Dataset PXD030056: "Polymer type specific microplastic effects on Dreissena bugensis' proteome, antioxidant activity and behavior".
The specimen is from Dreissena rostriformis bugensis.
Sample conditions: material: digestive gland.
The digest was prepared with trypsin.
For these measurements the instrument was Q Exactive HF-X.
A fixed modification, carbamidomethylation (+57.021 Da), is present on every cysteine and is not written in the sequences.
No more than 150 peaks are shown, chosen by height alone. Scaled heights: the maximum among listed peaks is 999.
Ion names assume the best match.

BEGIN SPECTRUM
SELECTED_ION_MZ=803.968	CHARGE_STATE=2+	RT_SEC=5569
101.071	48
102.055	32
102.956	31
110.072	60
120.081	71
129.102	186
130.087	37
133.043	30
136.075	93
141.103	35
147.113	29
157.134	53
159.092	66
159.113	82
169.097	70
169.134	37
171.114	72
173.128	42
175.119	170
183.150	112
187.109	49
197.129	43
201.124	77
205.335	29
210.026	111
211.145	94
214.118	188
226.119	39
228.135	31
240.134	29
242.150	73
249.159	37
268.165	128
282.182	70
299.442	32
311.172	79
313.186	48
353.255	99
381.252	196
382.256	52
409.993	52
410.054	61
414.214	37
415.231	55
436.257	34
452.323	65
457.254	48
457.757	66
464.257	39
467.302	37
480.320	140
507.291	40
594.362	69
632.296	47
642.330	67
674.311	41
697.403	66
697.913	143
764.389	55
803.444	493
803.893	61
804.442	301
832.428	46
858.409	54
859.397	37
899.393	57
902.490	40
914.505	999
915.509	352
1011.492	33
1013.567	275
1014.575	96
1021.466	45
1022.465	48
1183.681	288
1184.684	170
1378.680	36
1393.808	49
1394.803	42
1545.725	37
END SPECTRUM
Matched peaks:
m/z 175.119: y1 +R
m/z 914.505: y8
m/z 457.757: y8^2
m/z 1013.567: y9 +V
m/z 507.291: y9^2
m/z 1183.681: y11 +GL
m/z 1393.808: y13 +PL
m/z 214.118: b2 +VN
m/z 311.172: b3 +P
m/z 594.362: b6 +LGL
m/z 457.254: y4-H2O
m/z 268.165: int. PLG
m/z 381.252: int. PLGL
m/z 480.320: int. PLGLV
m/z 101.071: imm Q
m/z 382.256: int. PLGL iso1
m/z 915.509: y8 iso1
m/z 1014.575: y9 iso1
m/z 1184.684: y11 iso1
m/z 1394.803: y13 iso1
Interpretation: VNPLGLVPTIQKGDR
Conf.: 0.90
PTMs: none
Backbone bonds with an ion: 6 of 14
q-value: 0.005
Source protein: Glutathione S-transferase omega (DPMN_173257, A0A9D4E335)
Order not shown by the fragments: V1-N2, G5-L6, P8-D14